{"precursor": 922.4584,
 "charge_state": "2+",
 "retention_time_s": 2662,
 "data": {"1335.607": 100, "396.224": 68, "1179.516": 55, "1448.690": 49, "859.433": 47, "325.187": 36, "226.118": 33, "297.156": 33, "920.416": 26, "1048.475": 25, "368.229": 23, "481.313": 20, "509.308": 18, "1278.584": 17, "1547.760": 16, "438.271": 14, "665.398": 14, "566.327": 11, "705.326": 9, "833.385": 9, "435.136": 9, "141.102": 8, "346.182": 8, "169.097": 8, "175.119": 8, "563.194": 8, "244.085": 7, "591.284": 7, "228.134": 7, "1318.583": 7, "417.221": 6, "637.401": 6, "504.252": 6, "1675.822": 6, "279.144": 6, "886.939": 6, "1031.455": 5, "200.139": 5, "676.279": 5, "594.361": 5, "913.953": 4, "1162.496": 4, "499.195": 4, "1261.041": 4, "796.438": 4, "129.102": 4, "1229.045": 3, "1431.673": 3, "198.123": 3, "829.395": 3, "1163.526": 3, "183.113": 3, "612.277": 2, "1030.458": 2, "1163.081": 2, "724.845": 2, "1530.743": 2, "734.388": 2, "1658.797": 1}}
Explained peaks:
y1 +R: 175.119
y3 +GN: 346.182
y4 +A: 417.221
y5 +S: 504.252
y6 +S: 591.284
y7 +N: 705.326
y8 +Q: 833.385
y9 +S: 920.416
y10 +Q: 1048.475
y11 +M: 1179.516
y12 +V: 1278.584
y13 +G: 1335.607
y14 +I: 1448.690
y14++: 724.845
y15 +V: 1547.760
y16 +Q: 1675.822
y17++ +P: 886.939
b2 +AP: 169.097
b3 +Q: 297.156
b4 +V: 396.224
b5 +I: 509.308
b6 +G: 566.327
b7 +V: 665.398
b8 +M: 796.438
y10-H2O: 1030.458
y10-NH3: 1031.455
y11-NH3: 1162.496
y13-NH3: 1318.583
y14-NH3: 1431.673
y15-NH3: 1530.743
y16-NH3: 1658.797
b3-H2O: 279.144
a2: 141.102
a4: 368.229
a5: 481.313
a7: 637.401
PQ-CO internal: 198.123
QV-CO internal: 200.139
PQ internal: 226.118
QV internal: 228.134
PQV internal: 325.187
PQVI internal: 438.271
PQVIGV internal: 594.361
Peptide matches:
1) APQVIGVMQSQNSSAGNR | near certain
Modified residues: none | Calculated mass: 1842.9006 Da | Error: +0.9 ppm | Explained intensity: 87% | Backbone bonds with an ion: 16 of 17 | Source protein: Cleavage and polyadenylation specificity factor subunit 4 (Cpsf4, Q8BQZ5) | Protein's organism: Mus musculus | Residues the ladder does not order: G16-N17

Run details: organism=Mus musculus. Nuclear extracts from 50 million cells, sonication and Benzonase digestion, overnight GFP-trap magnetic agarose immunoprecipitation, five washes. Experimental condition: material: nuclear extract; extract: GFP-trap immunoprecipitate. The protein sample was treated with trypsin for digestion. Data were collected with HCD fragmentation on Q Exactive HF-X.